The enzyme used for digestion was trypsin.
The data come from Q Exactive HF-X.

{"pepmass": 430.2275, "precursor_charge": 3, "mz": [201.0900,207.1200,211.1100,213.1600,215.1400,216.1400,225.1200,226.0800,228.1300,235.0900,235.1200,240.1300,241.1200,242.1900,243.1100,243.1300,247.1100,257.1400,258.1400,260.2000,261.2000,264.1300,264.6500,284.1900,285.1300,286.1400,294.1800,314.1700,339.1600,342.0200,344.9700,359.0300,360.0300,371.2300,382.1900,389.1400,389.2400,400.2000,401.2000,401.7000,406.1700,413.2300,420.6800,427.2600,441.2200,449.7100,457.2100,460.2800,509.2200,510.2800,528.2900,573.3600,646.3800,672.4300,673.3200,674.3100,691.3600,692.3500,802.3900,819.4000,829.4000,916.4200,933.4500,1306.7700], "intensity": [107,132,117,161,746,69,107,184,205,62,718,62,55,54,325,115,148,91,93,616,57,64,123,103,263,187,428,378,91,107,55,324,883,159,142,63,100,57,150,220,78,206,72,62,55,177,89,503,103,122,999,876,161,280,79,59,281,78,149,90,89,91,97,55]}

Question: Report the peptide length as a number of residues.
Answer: 10 amino acid residues.

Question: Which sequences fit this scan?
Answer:
  EILNQYPHFK (confidence 0.99)

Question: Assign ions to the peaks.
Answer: 215.1400 is a2, 225.1200 is b2-H2O, 243.1300 is b2, 264.6500 is y4++, 294.1800 is y2, 401.7000 is y6-NH3++, 406.1700 is internal NQY, 413.2300 is y3-H2O, 510.2800 is y4-H2O, 528.2900 is y4, 691.3600 is y5, 802.3900 is y6-NH3, 819.4000 is y6, 916.4200 is y7-NH3, 933.4500 is y7

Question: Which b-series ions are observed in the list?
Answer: b2.

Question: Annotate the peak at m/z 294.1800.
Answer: The peak at m/z 294.1800 is y2: the last 2 residues (FK), charge 1+.

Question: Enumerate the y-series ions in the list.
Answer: y2, y4, y5, y6 and y7.

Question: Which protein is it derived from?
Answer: Epoxide hydrolase 1 (Ephx1, P07687), residues 108 to 117 (not unique: other genes encoding it, 1).